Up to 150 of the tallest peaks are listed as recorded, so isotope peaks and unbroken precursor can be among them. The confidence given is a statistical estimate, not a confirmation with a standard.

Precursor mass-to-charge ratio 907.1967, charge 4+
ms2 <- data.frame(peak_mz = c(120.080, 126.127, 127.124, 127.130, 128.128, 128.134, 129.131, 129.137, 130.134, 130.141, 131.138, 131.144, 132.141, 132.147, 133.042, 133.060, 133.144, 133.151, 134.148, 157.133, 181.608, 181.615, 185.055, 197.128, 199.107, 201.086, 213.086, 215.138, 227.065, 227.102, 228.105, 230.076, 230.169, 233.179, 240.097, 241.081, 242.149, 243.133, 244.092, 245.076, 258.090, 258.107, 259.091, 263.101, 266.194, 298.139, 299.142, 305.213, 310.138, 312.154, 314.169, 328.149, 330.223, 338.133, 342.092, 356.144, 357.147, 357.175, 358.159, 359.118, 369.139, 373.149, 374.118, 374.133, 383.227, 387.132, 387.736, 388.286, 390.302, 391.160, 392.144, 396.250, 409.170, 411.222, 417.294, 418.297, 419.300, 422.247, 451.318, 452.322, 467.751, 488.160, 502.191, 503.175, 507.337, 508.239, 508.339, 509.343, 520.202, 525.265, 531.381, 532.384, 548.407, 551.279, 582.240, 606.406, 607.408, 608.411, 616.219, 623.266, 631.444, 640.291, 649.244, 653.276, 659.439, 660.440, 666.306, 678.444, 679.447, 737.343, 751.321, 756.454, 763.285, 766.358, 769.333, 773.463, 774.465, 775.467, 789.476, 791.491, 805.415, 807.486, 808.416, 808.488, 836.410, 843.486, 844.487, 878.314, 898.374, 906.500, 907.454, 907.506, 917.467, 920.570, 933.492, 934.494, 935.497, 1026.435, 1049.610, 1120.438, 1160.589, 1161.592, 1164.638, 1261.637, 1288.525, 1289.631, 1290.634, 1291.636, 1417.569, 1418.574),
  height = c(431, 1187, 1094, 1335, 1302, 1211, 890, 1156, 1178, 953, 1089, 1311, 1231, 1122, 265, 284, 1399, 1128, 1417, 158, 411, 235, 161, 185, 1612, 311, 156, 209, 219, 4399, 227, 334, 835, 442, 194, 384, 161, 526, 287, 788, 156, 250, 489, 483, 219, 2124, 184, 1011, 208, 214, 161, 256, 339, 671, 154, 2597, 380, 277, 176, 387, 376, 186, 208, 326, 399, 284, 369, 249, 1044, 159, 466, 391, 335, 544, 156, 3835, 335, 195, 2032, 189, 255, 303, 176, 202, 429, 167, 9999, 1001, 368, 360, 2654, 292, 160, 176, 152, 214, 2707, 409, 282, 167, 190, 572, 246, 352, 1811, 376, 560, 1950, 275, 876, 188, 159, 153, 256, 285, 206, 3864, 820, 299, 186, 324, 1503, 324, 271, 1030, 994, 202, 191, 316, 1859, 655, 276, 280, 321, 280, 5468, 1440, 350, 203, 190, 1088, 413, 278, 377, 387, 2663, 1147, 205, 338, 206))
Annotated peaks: y1 +K[TMTpro] at 451.318 | y2 +G at 508.339 | y3 +V at 607.408 | y4 +A at 678.444 | y5 +E at 807.486 | y6 +I at 920.570 | y7 +E at 1049.610 | y8 +D at 1164.638 | b1 +[TMTpro]-I at 418.297 | b2 +L at 531.381 | b3 +Q at 659.439 | b4 +D at 774.465 | b5 +C[Carbamidomethyl] at 934.494 | b7 +PE at 1160.589 | b8 +E at 1289.631 | y5-H2O at 789.476 | b4-H2O at 756.454 | b5-NH3 at 917.467 | a1 at 390.302 | a3 at 631.444 | a5 at 906.500 | a8 at 1261.637 | internal PE-CO at 199.107 | internal EA at 201.086 | internal EI-CO at 215.138 | internal DE-H2O at 227.065 | internal PE at 227.102 | internal ND at 230.076 | internal EQ-H2O at 240.097 | internal EE-H2O at 241.081 | internal LQ at 242.149 | internal EI at 243.133 | internal QD at 244.092 | internal DE at 245.076 | internal C[Carbamidomethyl]P at 258.090 | internal EQ at 258.107 | internal EE at 259.091 | internal FD at 263.101 | internal PEA at 298.139 | internal EAI at 314.169 | internal PEE-H2O at 338.133 | internal PEE at 356.144 | internal LQD at 357.175 | internal DEI at 358.159 | internal NDE at 359.118 | internal DEE at 374.118 | internal FDE-H2O at 374.133 | internal C[Carbamidomethyl]PE at 387.132 | internal QFD at 391.160 | internal FDE at 392.144 | internal PEAI at 411.222 | internal NDEE at 488.160 | internal EQFD at 520.202 | internal PEAIN at 525.265 | internal PEEPE at 582.240 | internal PEAIND at 640.291 | internal PEEPEA at 653.276 | Imm-F at 120.080 | Imm-C(cam) at 133.042 | whole tag at 305.213 | reporter ion at 126.127 | reporter ion at 127.124 | reporter ion at 127.130 | reporter ion at 128.128 | reporter ion at 128.134 | reporter ion at 129.131 | reporter ion at 129.137 | reporter ion at 130.134 | reporter ion at 130.141 | reporter ion at 131.138 | reporter ion at 131.144 | reporter ion at 132.141 | reporter ion at 132.147 | reporter ion at 133.144 | reporter ion at 133.151 | reporter ion at 134.148 | internal PE M+1 at 228.105 | internal PEA M+1 at 299.142 | internal PEE M+1 at 357.147 | b1 M+1 at 419.300 | y1 M+1 at 452.322 | y2 M+1 at 509.343 | b2 M+1 at 532.384 | y3 M+1 at 608.411 | b3 M+1 at 660.440 | y4 M+1 at 679.447 | b4 M+1 at 775.467 | y5 M+1 at 808.488 | a5 M+1 at 907.506 | b5 M+1 at 935.497 | b7 M+1 at 1161.592 | b8 M+1 at 1290.634 | b8 M+2 at 1291.636
Call: [TMTpro]-ILQDC[Carbamidomethyl]PEEPEAINDEEQFDEIEAVGK[TMTpro], probability 99%
Mods: a TMTpro tag on the N-terminus, carbamidomethylation on C5 and a TMTpro tag on K26
Molecular formula: C144[13C]14H247N33[15N]4O57S
Precursor error: -1.7 ppm
Residues the ladder does not order: P6-E7, P9-F18

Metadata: Origin (species): Homo sapiens. The sample: material: Merkel cell carcinoma cells. Digested with trypsin. Spectra were acquired by HCD fragmentation; the instrument was Orbitrap Eclipse.